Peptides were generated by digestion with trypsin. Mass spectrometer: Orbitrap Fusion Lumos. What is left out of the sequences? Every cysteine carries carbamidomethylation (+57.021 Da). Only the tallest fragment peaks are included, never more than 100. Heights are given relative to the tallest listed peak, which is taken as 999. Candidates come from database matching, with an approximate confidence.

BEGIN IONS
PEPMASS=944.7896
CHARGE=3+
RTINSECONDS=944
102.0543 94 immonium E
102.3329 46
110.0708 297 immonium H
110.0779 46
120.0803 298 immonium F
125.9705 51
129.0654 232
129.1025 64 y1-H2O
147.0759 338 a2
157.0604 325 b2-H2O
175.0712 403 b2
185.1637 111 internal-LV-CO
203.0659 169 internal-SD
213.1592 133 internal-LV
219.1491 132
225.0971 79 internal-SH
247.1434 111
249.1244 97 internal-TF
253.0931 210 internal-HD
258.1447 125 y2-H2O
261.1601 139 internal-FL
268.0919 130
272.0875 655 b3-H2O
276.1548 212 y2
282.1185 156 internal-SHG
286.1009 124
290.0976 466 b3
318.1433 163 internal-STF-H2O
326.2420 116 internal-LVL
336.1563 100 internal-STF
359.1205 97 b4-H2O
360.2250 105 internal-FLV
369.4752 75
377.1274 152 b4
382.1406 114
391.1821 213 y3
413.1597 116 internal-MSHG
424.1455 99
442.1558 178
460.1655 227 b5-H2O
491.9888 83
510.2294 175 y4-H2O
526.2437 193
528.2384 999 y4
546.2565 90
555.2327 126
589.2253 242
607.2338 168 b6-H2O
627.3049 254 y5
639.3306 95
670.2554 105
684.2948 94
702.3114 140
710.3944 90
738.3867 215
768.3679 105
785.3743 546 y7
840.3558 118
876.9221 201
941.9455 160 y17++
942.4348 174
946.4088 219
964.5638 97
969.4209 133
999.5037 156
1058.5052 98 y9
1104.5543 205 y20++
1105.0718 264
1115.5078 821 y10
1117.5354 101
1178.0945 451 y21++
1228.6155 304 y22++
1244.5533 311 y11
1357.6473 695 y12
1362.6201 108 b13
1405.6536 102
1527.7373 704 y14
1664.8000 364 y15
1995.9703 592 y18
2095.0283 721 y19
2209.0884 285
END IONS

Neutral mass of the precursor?
A neutral mass of 2831.347 Da follows from (m/z − 1.00728) × 3.

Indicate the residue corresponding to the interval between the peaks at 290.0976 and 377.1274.
The observed gap, 87.0298, agrees with the residue mass of serine (S), 87.0320.

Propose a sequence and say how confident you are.
SSDSTFLVLMSHGILEGICGTVHDEK (prob. 99%)

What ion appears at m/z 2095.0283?
That's y19 at m/z 2095.0283, in other words the last 19 residues (VLMSHGILEGICGTVHDEK), charge 1+.

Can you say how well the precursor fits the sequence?
The theoretical value, m/z 944.7896, yields a relative error of 0.0 ppm.

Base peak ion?
m/z 528.2384 corresponds to y4, i.e. the last 4 residues (HDEK), charge 1+.